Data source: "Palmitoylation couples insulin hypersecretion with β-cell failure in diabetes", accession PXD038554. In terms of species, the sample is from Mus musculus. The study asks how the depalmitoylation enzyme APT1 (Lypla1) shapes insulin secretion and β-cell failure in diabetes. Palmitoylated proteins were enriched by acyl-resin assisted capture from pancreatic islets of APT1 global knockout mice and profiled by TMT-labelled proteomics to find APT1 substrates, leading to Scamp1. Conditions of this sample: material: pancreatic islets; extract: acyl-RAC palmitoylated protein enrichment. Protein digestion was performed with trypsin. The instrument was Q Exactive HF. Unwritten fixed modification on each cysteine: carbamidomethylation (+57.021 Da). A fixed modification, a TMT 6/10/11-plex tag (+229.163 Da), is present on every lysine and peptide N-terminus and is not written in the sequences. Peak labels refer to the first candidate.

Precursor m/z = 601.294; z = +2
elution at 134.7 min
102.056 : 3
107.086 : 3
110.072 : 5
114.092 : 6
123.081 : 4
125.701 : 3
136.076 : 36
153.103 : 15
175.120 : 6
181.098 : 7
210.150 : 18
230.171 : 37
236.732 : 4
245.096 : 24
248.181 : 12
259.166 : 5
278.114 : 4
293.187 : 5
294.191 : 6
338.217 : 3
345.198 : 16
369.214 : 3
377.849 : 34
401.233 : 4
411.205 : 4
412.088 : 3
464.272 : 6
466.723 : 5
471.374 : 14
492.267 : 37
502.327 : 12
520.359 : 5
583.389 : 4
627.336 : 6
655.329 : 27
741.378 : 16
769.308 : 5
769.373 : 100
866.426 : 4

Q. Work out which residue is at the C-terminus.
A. Alanine (A)

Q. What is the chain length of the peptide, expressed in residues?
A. 8 residues in total.

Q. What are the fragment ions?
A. b1 +D = 345.198, b2 +F = 492.267, b3 +Y = 655.329, b4 +N = 769.373, b5 +P = 866.426, y4-64 = 369.214, a2 = 464.272, a3 = 627.336, a4 = 741.378, internal-PM[Oxidation] = 245.096, internal-YN = 278.114, immonium Y = 136.076, whole tag = 230.171

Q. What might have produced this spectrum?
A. DFYNPM[Oxidation]VA
P(correct): 0.95
Competing matches: n/a